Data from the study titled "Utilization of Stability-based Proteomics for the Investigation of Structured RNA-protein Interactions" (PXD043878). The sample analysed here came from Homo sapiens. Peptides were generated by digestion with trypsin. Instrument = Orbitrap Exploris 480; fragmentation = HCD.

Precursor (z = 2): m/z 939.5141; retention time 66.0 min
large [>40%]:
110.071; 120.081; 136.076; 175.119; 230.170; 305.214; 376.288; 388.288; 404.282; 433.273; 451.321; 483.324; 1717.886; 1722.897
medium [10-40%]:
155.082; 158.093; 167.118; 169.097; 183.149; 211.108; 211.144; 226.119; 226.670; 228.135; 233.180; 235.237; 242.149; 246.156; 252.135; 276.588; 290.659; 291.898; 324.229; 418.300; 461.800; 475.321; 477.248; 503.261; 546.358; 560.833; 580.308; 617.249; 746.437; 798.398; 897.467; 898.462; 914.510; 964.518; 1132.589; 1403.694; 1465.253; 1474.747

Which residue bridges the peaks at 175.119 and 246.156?
The match is alanine (A): gap 71.037, residue mass 71.037.

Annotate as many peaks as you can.
175.119 = y1 +R, 246.156 = y2 +A, 914.510 = y8, 1132.589 = y10 +SM, 1403.694 = y13 +AAE, 1474.747 = y14 +A, 404.282 = b1 +[TMTpro]-V, 475.321 = b2 +A, 546.358 = b3 +A, 746.437 = b5 +AE, 964.518 = b7 +SM, 158.093 = y1-NH3, 376.288 = a1, 324.229 = internal-PLL, 305.214 = whole tag

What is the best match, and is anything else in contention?
[TMTpro]-VAAAESMPLLLECAR, probability 0.99

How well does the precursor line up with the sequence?
We calculate m/z 939.5110, so the error is +3.3 ppm.

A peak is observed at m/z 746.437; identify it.
You are looking at b5 at m/z 746.437, which corresponds to the first 5 residues (VAAAE), charge 1+.

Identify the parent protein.
Importin-5 (IPO5, O00410), residues 721 to 735.

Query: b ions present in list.
b1, b2, b3, b5 and b7.